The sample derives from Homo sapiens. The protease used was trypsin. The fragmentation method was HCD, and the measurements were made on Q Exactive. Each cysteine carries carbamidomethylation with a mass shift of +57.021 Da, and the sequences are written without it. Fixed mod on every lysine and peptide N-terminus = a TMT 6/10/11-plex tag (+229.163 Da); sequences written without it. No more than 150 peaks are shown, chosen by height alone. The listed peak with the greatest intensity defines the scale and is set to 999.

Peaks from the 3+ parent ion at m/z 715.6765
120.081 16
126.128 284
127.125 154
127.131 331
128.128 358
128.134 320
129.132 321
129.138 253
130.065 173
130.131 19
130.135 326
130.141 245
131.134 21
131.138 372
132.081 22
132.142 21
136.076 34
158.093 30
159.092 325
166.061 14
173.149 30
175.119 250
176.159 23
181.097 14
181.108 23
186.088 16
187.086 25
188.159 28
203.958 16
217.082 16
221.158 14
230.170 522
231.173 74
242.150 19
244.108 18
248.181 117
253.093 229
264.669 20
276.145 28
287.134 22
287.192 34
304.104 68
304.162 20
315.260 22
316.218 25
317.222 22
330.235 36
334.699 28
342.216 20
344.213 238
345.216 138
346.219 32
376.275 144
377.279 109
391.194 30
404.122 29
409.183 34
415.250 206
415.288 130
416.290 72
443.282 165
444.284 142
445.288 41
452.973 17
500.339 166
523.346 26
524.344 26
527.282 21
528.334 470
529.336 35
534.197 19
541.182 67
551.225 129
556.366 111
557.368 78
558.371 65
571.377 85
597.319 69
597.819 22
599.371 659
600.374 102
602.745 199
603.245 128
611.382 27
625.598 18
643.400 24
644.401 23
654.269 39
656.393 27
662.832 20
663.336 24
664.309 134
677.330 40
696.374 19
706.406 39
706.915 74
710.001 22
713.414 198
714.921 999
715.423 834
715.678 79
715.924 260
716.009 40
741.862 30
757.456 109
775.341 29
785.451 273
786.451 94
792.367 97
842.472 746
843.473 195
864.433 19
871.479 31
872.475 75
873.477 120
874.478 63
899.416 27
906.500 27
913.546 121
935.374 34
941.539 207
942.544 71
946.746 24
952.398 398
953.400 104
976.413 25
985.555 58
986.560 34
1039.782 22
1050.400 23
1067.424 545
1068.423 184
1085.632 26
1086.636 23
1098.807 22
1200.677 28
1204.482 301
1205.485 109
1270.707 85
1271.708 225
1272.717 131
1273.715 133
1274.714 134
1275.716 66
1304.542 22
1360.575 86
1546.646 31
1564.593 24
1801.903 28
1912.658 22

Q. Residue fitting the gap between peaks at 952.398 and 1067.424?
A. The two peaks differ by 115.026; this matches aspartate (D), residue mass 115.027.

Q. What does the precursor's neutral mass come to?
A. It comes to 2144.008 Da, via (m/z − 1.00728) × 3.

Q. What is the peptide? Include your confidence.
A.
1. GAGLAWGVHDCQLCSER: almost certain, 98%

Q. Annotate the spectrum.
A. 175.119 y1, 304.162 y2, 391.194 y3, 551.225 y4, 664.309 y5, 792.367 y6, 952.398 y7, 1067.424 y8, 1204.482 y9, 602.745 y9^2, 1360.575 y11, 1546.646 y12, 287.192 b1, 415.250 b3, 528.334 b4, 599.371 b5, 785.451 b6, 842.472 b7, 941.539 b8, 597.319 b10^2, 677.330 b11^2, 158.093 y1-17, 287.134 y2-17, 534.197 y4-17, 775.341 y6-17, 935.374 y7-17, 1050.400 y8-17, 330.235 a2, 500.339 a4, 571.377 a5, 757.456 a6, 913.546 a8, 710.001 precursor-17^3, 715.678 precursor^3, 217.082 int SE, 242.150 int QL, 244.108 int WG, 253.093 int HD, 404.122 int DCQ, 409.183 int GVHD, 541.182 int HDCQ, 159.092 W immonium, 230.170 whole tag, 126.128 reporter, 127.125 reporter, 127.131 reporter, 128.128 reporter, 128.134 reporter, 129.132 reporter, 129.138 reporter, 130.131 reporter, 130.135 reporter, 130.141 reporter, 131.134 reporter, 131.138 reporter, 132.142 reporter 13C, 231.173 whole tag 13C, 529.336 b4 13C, 597.819 b10^2 13C, 600.374 b5 13C, 603.245 y9^2 13C, 716.009 precursor^3 13C, 786.451 b6 13C, 843.473 b7 13C, 942.544 b8 13C, 953.400 y7 13C, 1068.423 y8 13C, 1205.485 y9 13C